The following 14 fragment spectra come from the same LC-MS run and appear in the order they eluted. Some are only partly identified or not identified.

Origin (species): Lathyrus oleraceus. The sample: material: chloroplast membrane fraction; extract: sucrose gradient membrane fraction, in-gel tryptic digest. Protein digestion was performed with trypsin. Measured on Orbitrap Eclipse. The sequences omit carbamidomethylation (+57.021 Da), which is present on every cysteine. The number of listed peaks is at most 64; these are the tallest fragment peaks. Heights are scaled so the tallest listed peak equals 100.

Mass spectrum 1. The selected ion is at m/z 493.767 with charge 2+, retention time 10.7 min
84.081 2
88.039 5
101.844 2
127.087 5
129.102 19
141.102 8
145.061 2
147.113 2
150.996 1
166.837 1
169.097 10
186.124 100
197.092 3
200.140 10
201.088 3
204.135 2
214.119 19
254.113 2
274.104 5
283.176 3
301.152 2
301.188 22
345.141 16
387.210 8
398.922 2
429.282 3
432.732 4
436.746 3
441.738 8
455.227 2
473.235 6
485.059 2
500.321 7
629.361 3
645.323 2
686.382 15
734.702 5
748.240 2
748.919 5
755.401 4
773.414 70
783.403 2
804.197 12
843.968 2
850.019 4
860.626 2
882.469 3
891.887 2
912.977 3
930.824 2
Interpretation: NVSGEAKPGK [99%]
Fragment matches:
84.08,imm K-NH3
129.10,y1-H2O+
145.06,int(SG)
147.11,y1+
186.12,a2+
197.09,b2-NH3+
200.14,int(AK)
201.09,int(EA)
204.14,y2+
214.12,b2+
274.10,int(SGE)
283.18,y3-H2O+
301.15,b3+
301.19,y3+
345.14,int(SGEA)
387.21,y8++
429.28,y4+
436.75,y9++
500.32,y5+
629.36,y6+
686.38,y7+
755.40,y8-H2O+
773.41,y8+
783.40,b8+

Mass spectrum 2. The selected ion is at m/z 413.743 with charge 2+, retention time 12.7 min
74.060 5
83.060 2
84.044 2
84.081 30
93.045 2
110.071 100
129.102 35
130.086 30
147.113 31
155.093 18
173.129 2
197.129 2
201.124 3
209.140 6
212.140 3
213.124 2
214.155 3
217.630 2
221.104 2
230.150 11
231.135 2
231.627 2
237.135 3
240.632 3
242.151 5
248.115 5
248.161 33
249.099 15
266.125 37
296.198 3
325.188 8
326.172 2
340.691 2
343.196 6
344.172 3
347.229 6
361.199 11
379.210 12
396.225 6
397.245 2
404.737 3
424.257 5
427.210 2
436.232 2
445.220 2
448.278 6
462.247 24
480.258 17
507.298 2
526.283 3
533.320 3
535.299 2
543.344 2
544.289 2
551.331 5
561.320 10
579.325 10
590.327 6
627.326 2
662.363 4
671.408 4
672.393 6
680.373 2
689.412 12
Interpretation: HQLTVTK [99%]
Fragment matches:
74.06,imm T
84.04,imm Q-NH3
84.08,imm K-NH3
110.07,imm H
129.10,y1-H2O+
130.09,y1-NH3+
147.11,y1+
173.13,int(TV-CO)
201.12,int(TV)
214.16,int(QL-CO)
230.15,y2-H2O+
231.14,y2-NH3+
231.63,b4-H2O++
240.63,b4++
242.15,int(QL)
248.12,b2-H2O+
248.16,y2+
249.10,b2-NH3+
266.13,b2+
325.19,int(QLT-H2O)
340.69,b6++
343.20,int(QLT)
347.23,y3+
361.20,b3-H2O+
379.21,b3+
404.74,precursor-H2O++
448.28,y4+
462.25,b4-H2O+
480.26,b4+
551.33,a5+
561.32,b5-H2O+
579.33,b5+
662.36,b6-H2O+
671.41,y6-H2O+
672.39,y6-NH3+
680.37,b6+

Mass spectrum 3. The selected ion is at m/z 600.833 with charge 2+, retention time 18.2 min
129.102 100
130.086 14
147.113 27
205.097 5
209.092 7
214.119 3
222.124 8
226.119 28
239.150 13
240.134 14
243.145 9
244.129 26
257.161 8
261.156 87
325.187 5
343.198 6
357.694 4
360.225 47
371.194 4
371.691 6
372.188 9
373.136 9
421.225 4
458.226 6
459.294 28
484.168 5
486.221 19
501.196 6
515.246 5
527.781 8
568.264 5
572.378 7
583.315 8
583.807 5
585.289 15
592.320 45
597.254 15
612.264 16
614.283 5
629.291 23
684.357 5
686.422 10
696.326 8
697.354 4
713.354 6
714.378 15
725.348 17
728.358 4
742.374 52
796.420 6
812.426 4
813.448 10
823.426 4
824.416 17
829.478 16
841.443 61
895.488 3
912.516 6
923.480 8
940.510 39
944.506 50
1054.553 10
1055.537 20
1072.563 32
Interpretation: KENIDININK [85%]
Fragment matches:
129.10,y1-H2O+
130.09,y1-NH3+
147.11,y1+
240.13,b2-H2O+
243.15,y2-H2O+
244.13,y2-NH3+
261.16,y2+
372.19,b3+
527.78,b9++
592.32,precursor-NH3++
829.48,y7+
912.52,a8+
923.48,b8-NH3+
940.51,b8+
1054.55,b9+
1055.54,y9-NH3+
1072.56,y9+

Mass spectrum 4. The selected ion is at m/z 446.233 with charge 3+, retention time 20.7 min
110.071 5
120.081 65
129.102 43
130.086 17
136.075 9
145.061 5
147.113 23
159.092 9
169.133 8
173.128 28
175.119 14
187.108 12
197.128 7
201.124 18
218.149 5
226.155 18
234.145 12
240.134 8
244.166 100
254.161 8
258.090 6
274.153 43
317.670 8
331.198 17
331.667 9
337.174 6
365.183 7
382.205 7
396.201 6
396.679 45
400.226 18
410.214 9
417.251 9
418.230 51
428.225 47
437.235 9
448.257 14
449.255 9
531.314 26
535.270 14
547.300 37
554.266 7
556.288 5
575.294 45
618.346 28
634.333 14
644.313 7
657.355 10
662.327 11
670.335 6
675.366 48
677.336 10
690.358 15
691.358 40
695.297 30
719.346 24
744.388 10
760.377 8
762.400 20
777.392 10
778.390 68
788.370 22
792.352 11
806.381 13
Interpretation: PRSSFSGSLSSPK [99%]
Fragment matches:
120.08,imm F
129.10,y1-H2O+
130.09,y1-NH3+
145.06,int(SG)
147.11,y1+
173.13,int(SL-CO)
201.12,int(SL)
226.16,y2-H2O+
244.17,y2+
254.16,b2+
331.20,y3+
331.67,b6++
410.21,b4-H2O+
418.23,y4+
428.23,b4+
531.31,y5+
547.30,a5+
575.29,b5+
618.35,y6+
634.33,a6+
644.31,b6-H2O+
657.36,y7-H2O+
662.33,b6+
675.37,y7+
719.35,b7+
744.39,y8-H2O+
762.40,y8+
778.39,a8+
788.37,b8-H2O+
806.38,b8+

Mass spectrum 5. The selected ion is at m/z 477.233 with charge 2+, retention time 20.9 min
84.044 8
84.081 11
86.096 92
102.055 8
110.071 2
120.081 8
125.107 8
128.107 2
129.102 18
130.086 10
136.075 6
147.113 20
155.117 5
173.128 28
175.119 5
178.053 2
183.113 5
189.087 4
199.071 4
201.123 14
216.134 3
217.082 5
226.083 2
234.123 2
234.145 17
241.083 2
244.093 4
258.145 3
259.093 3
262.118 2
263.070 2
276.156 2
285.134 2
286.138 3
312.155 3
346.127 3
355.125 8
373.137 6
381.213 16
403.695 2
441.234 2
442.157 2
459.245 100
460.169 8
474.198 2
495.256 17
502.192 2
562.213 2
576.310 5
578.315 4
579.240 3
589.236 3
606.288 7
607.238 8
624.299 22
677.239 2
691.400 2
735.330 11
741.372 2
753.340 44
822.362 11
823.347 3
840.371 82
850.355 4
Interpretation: LSEENFSK [99%]
Fragment matches:
84.04,imm E-H2O
84.08,imm K-NH3
86.10,imm L/I
102.06,imm E
120.08,imm F
129.10,y1-H2O+
130.09,y1-NH3+
147.11,y1+
173.13,a2+
183.11,b2-H2O+
189.09,int(SE-CO)
199.07,int(SE-H2O)
201.12,b2+
216.13,y2-H2O+
217.08,int(SE)
226.08,int(EN-H2O)
234.12,int(NF-CO)
234.15,y2+
241.08,int(EE-H2O)
244.09,int(EN)
259.09,int(EE)
262.12,int(NF)
312.16,b3-H2O+
346.13,int(SEE)
355.13,int(EEN-H2O)
373.14,int(EEN)
381.21,y3+
460.17,int(SEEN)
495.26,y4+
606.29,y5-H2O+
624.30,y5+
735.33,y6-H2O+
753.34,y6+
822.36,y7-H2O+
823.35,y7-NH3+
840.37,y7+

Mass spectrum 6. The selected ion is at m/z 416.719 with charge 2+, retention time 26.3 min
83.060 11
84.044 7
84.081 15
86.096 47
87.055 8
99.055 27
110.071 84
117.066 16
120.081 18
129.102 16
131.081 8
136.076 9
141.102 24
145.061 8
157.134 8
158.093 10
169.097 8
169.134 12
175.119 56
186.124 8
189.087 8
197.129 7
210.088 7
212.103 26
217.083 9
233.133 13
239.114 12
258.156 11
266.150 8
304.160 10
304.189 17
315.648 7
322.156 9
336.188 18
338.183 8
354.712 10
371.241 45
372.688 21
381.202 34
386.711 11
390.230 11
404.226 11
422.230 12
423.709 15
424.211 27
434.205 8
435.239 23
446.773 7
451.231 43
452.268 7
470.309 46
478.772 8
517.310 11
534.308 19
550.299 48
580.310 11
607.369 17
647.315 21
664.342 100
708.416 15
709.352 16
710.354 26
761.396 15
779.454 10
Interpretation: APNVFER [99%]
Fragment matches:
84.04,imm E-H2O
87.06,imm N
120.08,imm F
141.10,a2+
158.09,y1-NH3+
169.10,b2+
175.12,y1+
304.16,y2+
372.69,y6-NH3++
381.20,y6++
434.21,y3-NH3+
451.23,y3+
550.30,y4+
647.32,y5-NH3+
664.34,y5+
761.40,y6+

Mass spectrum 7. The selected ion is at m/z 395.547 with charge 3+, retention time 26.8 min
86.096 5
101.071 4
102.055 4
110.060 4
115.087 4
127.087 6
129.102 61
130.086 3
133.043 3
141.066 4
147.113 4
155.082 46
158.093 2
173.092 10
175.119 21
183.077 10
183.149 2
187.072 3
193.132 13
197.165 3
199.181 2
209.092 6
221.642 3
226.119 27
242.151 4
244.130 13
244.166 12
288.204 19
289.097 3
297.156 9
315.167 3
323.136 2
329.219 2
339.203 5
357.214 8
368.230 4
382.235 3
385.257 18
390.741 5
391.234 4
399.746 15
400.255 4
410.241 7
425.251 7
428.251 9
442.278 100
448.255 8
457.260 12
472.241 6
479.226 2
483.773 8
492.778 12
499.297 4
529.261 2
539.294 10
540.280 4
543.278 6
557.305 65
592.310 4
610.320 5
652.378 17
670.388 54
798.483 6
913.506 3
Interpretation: EAADKLDGPLR [99%]
Fragment matches:
86.10,imm L/I
102.06,a1+
127.09,int(GP-CO)
155.08,int(GP)
158.09,y1-NH3+
173.09,a2+
175.12,y1+
183.08,b2-H2O+
187.07,int(AD)
193.13,y3++
221.64,y4++
244.13,a3+
288.20,y2+
315.17,int(ADK)
357.21,int(DKL)
368.23,y3-NH3+
385.26,y3+
390.74,y7-H2O++
391.23,y7-NH3++
399.75,y7++
425.25,y4-NH3+
428.25,int(ADKL)
442.28,y4+
448.26,y8-H2O++
457.26,y8++
472.24,int(DKLD)
483.77,y9-H2O++
492.78,y9++
539.29,y5-H2O+
540.28,y5-NH3+
557.31,y5+
610.32,b6-H2O+
652.38,y6-H2O+
670.39,y6+
798.48,y7+
913.51,y8+

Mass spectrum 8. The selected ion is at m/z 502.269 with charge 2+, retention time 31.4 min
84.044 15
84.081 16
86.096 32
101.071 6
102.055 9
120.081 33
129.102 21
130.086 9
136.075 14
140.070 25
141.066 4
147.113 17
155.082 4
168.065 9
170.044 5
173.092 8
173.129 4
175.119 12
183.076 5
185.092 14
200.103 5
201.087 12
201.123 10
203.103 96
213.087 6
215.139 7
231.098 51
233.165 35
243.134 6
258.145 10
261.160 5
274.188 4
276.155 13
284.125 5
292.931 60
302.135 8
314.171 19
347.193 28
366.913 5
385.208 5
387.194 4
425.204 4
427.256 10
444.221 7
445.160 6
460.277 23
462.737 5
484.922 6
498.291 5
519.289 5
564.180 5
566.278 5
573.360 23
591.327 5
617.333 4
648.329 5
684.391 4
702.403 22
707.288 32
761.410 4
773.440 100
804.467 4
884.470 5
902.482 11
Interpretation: TEAELLAEK [99%]
Fragment matches:
84.04,imm E-H2O
84.08,imm K-NH3
86.10,imm L/I
102.06,imm E
129.10,y1-H2O+
130.09,y1-NH3+
147.11,y1+
173.09,int(EA-CO)
183.08,int(EA-H2O)
201.09,int(EA)
203.10,a2+
213.09,b2-H2O+
215.14,int(EL-CO)
231.10,b2+
243.13,int(EL)
258.15,y2-H2O+
276.16,y2+
284.13,b3-H2O+
302.14,b3+
314.17,int(AEL)
347.19,y3+
427.26,int(AELL)
460.28,y4+
573.36,y5+
684.39,y6-H2O+
702.40,y6+
773.44,y7+
884.47,y8-H2O+
902.48,y8+

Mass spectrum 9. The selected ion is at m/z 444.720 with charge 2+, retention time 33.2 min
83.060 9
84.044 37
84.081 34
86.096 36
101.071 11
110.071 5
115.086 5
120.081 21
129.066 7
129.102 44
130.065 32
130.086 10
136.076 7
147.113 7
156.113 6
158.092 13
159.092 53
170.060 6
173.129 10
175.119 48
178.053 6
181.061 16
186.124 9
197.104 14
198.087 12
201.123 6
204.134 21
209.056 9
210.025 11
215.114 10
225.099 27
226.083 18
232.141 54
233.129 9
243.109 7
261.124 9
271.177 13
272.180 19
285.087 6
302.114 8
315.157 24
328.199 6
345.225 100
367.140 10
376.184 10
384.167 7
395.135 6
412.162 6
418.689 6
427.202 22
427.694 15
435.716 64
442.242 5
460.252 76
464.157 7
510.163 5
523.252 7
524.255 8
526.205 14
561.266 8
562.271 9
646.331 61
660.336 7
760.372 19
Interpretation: QNWDLGR [99%]
Fragment matches:
84.04,imm Q-NH3
86.10,imm L/I
101.07,a1+
158.09,y1-NH3+
159.09,imm W
175.12,y1+
215.11,a2+
225.10,b2-H2O+
226.08,b2-NH3+
232.14,y2+
243.11,b2+
302.11,int(WD)
315.16,y5-NH3++
328.20,y3-NH3+
345.23,y3+
412.16,b3-NH3+
435.72,precursor-H2O++
442.24,y4-H2O+
460.25,y4+
526.21,b4-H2O+
646.33,y5+
760.37,y6+
Another precursor seems to contribute: DGKPYVM(ox)FGDGK [z=3] - y1+ 147.11, y2+ 204.13, y4+ 376.18, y5+ 523.25, b5+ 561.27, b6+ 660.34

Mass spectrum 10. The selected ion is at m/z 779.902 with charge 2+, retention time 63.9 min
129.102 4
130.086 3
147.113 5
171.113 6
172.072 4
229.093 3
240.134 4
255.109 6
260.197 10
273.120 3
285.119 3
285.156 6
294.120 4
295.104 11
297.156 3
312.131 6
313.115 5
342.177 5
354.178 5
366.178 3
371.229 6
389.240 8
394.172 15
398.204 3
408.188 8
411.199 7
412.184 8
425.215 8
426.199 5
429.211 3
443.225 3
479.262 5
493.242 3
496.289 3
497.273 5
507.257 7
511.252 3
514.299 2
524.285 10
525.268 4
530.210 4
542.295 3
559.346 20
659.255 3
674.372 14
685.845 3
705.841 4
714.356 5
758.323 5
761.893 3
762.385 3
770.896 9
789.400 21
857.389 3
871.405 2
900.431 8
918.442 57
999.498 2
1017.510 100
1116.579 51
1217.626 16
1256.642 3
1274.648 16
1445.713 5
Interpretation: IGNGTVVEDDGLELK [99%]
Fragment matches:
129.10,y1-H2O+
130.09,y1-NH3+
147.11,y1+
171.11,b2+
172.07,int(GN)
229.09,int(GNG)
255.11,int(NGT-H2O)
260.20,y2+
273.12,int(NGT)
285.16,b3+
342.18,b4+
371.23,y3-H2O+
389.24,y3+
425.22,b5-H2O+
426.20,b5-NH3+
443.23,b5+
514.30,a6+
524.29,b6-H2O+
525.27,b6-NH3+
542.30,b6+
559.35,y5+
674.37,y6+
685.85,y13-H2O++
714.36,y14-H2O++
770.90,precursor-H2O++
789.40,y7+
900.43,y8-H2O+
918.44,y8+
999.50,y9-H2O+
1017.51,y9+
1116.58,y10+
1217.63,y11+
1256.64,y12-H2O+
1274.65,y12+
1445.71,y14+

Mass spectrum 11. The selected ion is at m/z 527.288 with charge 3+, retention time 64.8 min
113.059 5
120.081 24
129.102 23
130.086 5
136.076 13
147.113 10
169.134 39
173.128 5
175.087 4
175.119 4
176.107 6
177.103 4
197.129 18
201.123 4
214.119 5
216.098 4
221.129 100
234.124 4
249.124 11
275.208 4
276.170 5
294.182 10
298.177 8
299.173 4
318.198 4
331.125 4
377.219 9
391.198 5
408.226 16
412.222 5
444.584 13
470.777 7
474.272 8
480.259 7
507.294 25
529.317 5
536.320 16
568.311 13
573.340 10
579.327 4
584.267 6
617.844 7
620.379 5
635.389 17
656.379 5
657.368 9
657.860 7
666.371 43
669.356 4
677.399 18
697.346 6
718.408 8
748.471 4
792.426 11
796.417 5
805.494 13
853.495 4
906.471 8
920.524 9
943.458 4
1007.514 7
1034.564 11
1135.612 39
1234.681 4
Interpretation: no confident match

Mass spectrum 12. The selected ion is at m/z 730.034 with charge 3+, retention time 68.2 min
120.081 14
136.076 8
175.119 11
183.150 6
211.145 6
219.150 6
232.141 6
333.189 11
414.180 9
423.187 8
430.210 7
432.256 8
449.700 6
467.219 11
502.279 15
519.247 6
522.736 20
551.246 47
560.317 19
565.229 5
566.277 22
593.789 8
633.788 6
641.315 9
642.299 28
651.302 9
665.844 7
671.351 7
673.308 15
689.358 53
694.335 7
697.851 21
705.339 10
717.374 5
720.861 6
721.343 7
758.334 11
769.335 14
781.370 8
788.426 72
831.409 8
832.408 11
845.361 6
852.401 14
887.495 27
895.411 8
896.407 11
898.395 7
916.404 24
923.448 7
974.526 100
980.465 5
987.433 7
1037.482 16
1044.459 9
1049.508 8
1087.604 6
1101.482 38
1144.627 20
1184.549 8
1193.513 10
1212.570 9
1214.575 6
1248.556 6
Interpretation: M(ox)M(ox)LAHAASAQGISVVEQVTGR [99%]
Fragment matches:
175.12,y1+
232.14,y2+
333.19,y3+
414.18,b8-H2O++
423.19,b8++
432.26,y4+
449.70,b9-H2O++
522.74,b10++
551.25,b11++
560.32,y5+
642.30,b13-H2O++
651.30,b13++
671.35,y6-H2O+
689.36,y6+
694.34,b7-CH4SO+
758.33,b7+
781.37,b8-CH4SO+
788.43,y7+
845.36,b8+
852.40,b9-CH4SO+
887.50,y8+
898.40,b9-H2O+
916.40,b9+
974.53,y9+
980.47,b10-CH4SO+
1037.48,b11-CH4SO+
1044.46,b10+
1087.60,y10+
1101.48,b11+
1144.63,y11+
1214.58,b12+

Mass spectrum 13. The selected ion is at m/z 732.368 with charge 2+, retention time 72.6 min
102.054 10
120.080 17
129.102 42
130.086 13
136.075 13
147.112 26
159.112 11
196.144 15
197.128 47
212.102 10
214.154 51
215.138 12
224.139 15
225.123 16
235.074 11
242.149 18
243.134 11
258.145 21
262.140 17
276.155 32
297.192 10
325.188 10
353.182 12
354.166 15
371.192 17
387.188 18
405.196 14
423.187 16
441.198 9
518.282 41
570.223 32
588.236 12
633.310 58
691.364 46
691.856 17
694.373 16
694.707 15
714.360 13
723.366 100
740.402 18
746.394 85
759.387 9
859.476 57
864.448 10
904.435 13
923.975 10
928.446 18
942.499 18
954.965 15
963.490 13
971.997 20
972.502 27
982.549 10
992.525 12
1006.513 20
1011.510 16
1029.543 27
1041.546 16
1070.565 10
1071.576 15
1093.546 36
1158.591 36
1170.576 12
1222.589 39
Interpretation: QLESM(ox)ILDLEEK [99%]
Fragment matches:
102.05,imm E
129.10,y1-H2O+
130.09,y1-NH3+
147.11,y1+
214.15,a2+
215.14,int(LE-CO)
224.14,b2-H2O+
225.12,b2-NH3+
235.07,int(SM(ox))
242.15,b2+
243.13,int(LE)
258.15,y2-H2O+
276.16,y2+
353.18,b3-H2O+
354.17,b3-NH3+
371.19,b3+
387.19,y3-H2O+
405.20,y3+
441.20,b4-NH3+
518.28,y4+
588.24,b5-NH3+
633.31,y5+
723.37,precursor-H2O++
746.39,y6+
859.48,y7+
928.45,b8-H2O+
1006.51,y8+
1029.54,y9-CH4SO+
1093.55,y9+
1158.59,y10-CH4SO+
1170.58,b10-H2O+
1222.59,y10+

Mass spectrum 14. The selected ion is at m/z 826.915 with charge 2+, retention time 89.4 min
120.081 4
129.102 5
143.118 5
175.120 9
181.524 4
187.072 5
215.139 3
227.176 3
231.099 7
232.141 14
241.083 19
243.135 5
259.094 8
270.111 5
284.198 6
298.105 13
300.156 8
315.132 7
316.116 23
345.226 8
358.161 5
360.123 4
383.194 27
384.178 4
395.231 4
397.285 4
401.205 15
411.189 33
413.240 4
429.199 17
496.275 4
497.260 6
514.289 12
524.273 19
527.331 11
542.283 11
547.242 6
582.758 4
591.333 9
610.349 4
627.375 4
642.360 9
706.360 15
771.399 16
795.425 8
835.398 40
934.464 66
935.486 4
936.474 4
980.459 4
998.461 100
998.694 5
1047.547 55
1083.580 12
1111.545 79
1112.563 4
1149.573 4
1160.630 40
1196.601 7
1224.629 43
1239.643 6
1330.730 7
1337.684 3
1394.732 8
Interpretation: EEGLLLYEDM(ox)VLGR [99%]
Fragment matches:
175.12,y1+
187.07,int(EG)
227.18,int(LL)
231.10,a2+
232.14,y2+
241.08,b2-H2O+
259.09,b2+
284.20,int(GLL)
298.11,b3-H2O+
300.16,int(EGL)
316.12,b3+
345.23,y3+
397.29,int(GLLL)
401.21,a4+
411.19,b4-H2O+
413.24,int(EGLL)
429.20,b4+
514.29,a5+
524.27,b5-H2O+
527.33,y5-CH4SO+
542.28,b5+
591.33,y5+
642.36,y6-CH4SO+
706.36,y6+
771.40,y7-CH4SO+
835.40,y7+
934.46,y8-CH4SO+
980.46,y8-H2O+
998.46,y8+
1047.55,y9-CH4SO+
1111.55,y9+
1160.63,y10-CH4SO+
1224.63,y10+
1394.73,y12+